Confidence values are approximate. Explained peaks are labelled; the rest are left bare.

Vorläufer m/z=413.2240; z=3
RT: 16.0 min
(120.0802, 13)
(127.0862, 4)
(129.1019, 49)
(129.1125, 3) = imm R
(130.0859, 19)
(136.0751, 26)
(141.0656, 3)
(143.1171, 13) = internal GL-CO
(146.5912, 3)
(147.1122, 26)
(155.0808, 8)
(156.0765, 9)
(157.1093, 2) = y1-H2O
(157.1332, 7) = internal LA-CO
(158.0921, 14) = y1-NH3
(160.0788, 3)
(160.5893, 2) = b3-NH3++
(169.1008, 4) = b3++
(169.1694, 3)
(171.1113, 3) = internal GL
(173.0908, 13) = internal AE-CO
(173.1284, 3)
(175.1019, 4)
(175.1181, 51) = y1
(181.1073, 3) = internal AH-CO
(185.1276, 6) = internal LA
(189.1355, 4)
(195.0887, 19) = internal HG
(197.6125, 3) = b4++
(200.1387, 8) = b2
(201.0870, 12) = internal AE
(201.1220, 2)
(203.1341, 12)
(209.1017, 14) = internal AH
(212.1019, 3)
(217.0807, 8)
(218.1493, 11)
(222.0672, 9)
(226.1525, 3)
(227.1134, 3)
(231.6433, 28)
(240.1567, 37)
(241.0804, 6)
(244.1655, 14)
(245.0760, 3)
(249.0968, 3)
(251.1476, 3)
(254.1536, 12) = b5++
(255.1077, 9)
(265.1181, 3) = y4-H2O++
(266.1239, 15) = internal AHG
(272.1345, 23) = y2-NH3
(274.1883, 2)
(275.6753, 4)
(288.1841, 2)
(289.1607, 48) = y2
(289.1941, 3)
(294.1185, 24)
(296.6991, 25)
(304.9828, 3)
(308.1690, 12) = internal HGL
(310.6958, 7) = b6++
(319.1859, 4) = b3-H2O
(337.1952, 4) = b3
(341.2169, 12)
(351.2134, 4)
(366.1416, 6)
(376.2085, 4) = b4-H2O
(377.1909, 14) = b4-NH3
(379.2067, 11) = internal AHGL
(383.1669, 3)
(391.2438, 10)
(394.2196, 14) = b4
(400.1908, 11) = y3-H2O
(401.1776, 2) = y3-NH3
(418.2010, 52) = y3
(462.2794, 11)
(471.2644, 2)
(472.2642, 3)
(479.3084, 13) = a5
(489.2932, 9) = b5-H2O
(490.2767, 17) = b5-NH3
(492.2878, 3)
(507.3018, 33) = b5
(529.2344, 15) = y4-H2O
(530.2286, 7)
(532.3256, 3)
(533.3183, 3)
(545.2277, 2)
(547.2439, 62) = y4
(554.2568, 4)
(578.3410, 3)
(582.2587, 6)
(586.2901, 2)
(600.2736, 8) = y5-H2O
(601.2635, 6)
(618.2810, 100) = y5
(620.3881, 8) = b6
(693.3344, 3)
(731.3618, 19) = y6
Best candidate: KAHGLLAEENR
Confidence: 99%
PTMs: none; Calculated mass: 1236.6575 Da; Intensity explained: 59%; Bonds covered: 9 of 10; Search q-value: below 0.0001; Protein: Nuclear mitotic apparatus protein 1 (Numa1, E9Q7G0); Species: Mus musculus; Observed mass: 1236.650 Da

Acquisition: Derived from Mus musculus. The sample: material: male germ cells; fraction: fraction 1. The digestion used trypsin. The instrument in this experiment was Q Exactive HF; ions were fragmented by HCD.